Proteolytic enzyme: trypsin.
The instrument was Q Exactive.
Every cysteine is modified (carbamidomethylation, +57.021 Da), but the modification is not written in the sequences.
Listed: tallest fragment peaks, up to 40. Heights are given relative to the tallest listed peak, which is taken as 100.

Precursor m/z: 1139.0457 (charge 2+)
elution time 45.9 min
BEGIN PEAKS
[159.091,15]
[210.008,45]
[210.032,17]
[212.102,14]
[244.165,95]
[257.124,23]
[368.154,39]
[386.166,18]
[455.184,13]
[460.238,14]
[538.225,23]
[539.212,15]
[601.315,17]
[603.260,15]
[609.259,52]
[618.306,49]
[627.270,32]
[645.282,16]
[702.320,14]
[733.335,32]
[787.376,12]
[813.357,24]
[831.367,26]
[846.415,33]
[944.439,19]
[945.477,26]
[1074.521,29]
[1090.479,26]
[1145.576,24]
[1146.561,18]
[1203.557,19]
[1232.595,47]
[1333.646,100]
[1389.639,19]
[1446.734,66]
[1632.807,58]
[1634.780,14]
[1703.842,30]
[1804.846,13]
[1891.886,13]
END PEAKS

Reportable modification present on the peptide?
No, none to report.

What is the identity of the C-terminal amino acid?
Lysine, symbol K.

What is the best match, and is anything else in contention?
EGAQSTAWLTSAEVLDSATDPK
Match probability: 99%
Next best: n/a

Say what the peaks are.
Imm-W 159.09; y2 244.17; internal GAQ 257.12; b4-18 368.15; b4 386.17; b5-18 455.18; y4 460.24; y6 618.31; b7-18 627.27; b7 645.28; y7 733.34; b8-18 813.36; b8 831.37; y8 846.42; b9 944.44; y9 945.48; y10 1074.52; y11 1145.58; b12 1203.56; y12 1232.60; y13 1333.65; y14 1446.73; y15 1632.81; y16 1703.84

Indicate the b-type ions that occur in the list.
b4, b7, b8, b9 and b12.

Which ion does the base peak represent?
m/z 1333.646 corresponds to y13, i.e. the last 13 residues (TSAEVLDSATDPK), charge 1+.